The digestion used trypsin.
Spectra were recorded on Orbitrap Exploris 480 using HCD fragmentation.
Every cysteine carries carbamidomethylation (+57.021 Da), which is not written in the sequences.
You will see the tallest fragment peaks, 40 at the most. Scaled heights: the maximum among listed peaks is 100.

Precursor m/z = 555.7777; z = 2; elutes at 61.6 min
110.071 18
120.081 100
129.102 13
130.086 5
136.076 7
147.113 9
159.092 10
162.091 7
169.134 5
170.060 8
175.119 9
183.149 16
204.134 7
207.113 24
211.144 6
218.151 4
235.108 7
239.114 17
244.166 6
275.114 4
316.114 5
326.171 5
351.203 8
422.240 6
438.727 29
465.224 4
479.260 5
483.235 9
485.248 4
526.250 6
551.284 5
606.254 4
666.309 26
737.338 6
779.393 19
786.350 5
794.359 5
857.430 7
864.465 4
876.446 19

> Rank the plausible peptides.
FSPLDEAFGK (99%)

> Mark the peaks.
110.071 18 unknown
120.081 100 imm(F)
129.102 13 y1-18
130.086 5 y1-17
136.076 7 unknown
147.113 9 y1
159.092 10 unknown
162.091 7 unknown
169.134 5 unknown
170.060 8 unknown
175.119 9 unknown
183.149 16 internal-PL-28
204.134 7 y2
207.113 24 a2
211.144 6 internal-PL
218.151 4 unknown
235.108 7 b2
239.114 17 unknown
244.166 6 unknown
275.114 4 unknown
316.114 5 internal-DEA
326.171 5 internal-PLD
351.203 8 y3
422.240 6 y4
438.727 29 y8^2
465.224 4 unknown
479.260 5 unknown
483.235 9 unknown
485.248 4 unknown
526.250 6 internal-PLDEA
551.284 5 y5
606.254 4 unknown
666.309 26 y6
737.338 6 unknown
779.393 19 y7
786.350 5 unknown
794.359 5 unknown
857.430 7 unknown
864.465 4 unknown
876.446 19 y8

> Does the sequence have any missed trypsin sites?
Missed cleavages: none.